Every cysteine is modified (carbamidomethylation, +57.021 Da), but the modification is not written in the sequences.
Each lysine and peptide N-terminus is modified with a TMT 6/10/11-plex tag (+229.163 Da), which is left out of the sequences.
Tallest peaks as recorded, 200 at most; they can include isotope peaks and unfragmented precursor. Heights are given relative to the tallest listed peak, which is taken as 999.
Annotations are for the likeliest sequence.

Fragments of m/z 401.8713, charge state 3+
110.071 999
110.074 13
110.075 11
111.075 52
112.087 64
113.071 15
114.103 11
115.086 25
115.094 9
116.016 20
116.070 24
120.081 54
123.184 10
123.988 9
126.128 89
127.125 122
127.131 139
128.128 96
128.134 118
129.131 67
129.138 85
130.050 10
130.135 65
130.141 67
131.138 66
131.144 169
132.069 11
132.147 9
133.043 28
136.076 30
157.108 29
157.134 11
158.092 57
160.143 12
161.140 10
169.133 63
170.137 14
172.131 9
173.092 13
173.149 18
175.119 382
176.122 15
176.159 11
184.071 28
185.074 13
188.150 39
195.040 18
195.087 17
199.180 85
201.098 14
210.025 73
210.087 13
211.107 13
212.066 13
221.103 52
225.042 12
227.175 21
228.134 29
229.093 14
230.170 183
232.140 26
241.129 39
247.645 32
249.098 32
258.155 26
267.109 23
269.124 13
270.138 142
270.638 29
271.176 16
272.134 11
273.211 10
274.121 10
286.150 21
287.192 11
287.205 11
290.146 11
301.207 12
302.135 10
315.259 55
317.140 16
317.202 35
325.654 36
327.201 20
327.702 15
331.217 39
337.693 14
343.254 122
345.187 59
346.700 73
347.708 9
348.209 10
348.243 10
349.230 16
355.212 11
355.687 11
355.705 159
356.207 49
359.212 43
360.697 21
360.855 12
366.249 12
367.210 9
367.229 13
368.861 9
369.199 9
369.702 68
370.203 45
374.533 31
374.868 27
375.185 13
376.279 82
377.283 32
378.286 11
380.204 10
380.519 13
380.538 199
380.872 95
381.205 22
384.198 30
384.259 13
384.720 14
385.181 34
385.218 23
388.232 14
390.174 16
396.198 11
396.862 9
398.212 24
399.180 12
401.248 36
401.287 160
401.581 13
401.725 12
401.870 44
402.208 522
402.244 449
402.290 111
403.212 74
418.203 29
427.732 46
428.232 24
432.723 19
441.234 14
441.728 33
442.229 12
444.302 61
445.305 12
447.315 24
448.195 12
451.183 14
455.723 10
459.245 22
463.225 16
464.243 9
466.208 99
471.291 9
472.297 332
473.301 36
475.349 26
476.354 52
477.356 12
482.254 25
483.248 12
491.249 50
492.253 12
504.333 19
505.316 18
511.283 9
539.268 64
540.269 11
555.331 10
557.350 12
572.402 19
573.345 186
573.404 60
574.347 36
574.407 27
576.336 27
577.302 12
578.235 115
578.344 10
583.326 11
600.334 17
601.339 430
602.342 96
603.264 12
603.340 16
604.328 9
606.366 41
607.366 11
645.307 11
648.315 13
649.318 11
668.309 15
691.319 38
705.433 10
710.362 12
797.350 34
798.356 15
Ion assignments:
ion	m/z
H immonium	110.071
y4-CH4SO	402.208
b3	601.339
y1	175.119
b2	472.297
precursor-CH4SO^3+	380.538
a3	573.345
cleaved tag	230.170
reporter ion	131.144
y5-CH4SO^2+	270.138
reporter ion	127.131
b1	343.254
reporter ion	127.125
reporter ion	128.134
y4	466.208
b3 isotope	602.342
reporter ion	128.128
precursor-CH4SO^3+ isotope	380.872
reporter ion	126.128
reporter ion	129.138
y4-CH4SO isotope	403.212
b4^2+	369.702
reporter ion	129.131
reporter ion	130.141
reporter ion	131.138
reporter ion	130.135
R-NH3 immonium	112.087
y5-CH4SO	539.268
a2	444.302
y3-CH4SO	345.187
y1-NH3	158.092
a1	315.259
H immonium isotope	111.075
b4^2+ isotope	370.203
precursor^3+	401.870
a3 isotope	574.347
b2 isotope	473.301
y7-CH4SO	797.350
b6^2+	441.728
int. EH-H2O	249.098
y1-H2O	157.108
y5-CH4SO^2+ isotope	270.638
y2-CH4SO	258.155
b5^2+	398.212
int. EH	267.109
precursor-CH4SO^3+ 2nd isotope	381.205
b4-H2O^2+	360.697
b6-H2O^2+	432.723
int. HG	195.087
b3 2nd isotope	603.340
y6-CH4SO	668.309
y7-CH4SO isotope	798.356
y1 isotope	176.122
y5	603.264
y4-H2O	448.195
b6^2+ isotope	442.229
a2 isotope	445.305
b3-H2O	583.326
y5-CH4SO isotope	540.269
precursor-NH3^3+	396.198
y5^2+	302.135
reporter ion isotope	132.147
First choice: IEEHGSM(ox)R (very strong)
Theoretical neutral mass: 1202.5917 Da; Backbone bonds with an ion: 7 of 7; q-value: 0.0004; Precursor neutral mass: 1202.592 Da; Order not fixed by the main ion series: none

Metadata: The origin of the sample is Mus musculus. Sample details: strain: C57BL/6N; sex: male and female mixed in TMT set. Proteolysis: trypsin. Setup: Orbitrap Exploris 240, HCD.